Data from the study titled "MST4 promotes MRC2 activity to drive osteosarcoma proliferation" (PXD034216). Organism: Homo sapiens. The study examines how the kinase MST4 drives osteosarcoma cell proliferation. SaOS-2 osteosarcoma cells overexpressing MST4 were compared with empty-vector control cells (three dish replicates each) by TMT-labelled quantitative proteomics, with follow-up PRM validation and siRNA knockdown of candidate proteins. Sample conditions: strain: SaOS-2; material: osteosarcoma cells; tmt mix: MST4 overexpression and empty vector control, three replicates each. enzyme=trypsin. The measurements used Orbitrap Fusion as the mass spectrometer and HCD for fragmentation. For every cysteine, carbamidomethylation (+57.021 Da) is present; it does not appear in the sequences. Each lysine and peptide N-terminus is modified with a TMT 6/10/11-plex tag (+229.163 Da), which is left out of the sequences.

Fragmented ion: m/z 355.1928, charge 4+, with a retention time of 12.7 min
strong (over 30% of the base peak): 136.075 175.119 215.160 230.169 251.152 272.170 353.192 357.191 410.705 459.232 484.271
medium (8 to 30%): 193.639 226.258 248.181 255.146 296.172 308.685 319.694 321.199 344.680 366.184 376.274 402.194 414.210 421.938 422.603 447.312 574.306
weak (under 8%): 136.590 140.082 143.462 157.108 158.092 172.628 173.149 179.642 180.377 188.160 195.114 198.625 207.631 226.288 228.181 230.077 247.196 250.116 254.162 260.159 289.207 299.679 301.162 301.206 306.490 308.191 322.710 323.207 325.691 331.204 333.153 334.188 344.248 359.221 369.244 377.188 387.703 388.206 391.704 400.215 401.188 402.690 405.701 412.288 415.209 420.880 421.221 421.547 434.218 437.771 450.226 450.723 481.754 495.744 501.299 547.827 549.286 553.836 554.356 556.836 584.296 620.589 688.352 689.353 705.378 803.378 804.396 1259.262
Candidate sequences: {"RDPN[+0.9840]NYRPR": 0.99}
Monoisotopic mass: 1416.7425 Da
Matched intensity: 57%
Source protein: ATP-binding cassette sub-family E member 1 (ABCE1, P61221)
Position in protein: 568-576
Precursor neutral mass: 1416.742 Da
Stretches of unproven order: none
Peak annotations: 175.119 y1, 272.170 y2, 136.590 y2^2+, 296.172 y4^2+, 705.378 y5, 353.192 y5^2+, 410.705 y6^2+, 459.232 y7^2+, 306.490 y7^3+, 193.639 b1^2+, 501.299 b2, 251.152 b2^2+, 299.679 b3^2+, 357.191 b4^2+, 414.210 b5^2+, 495.744 b6^2+, 157.108 y1-18, 158.092 y1-17, 254.162 y2-18, 255.146 y2-17, 574.306 y4-17, 688.352 y5-17, 344.680 y5-17^2+, 803.378 y6-17, 402.194 y6-17^2+, 450.723 y7-17^2+, 484.271 b2-17, 405.701 b5-17^2+, 230.077 int N[+0.9840]N, 136.075 imm. Y, 230.169 intact tag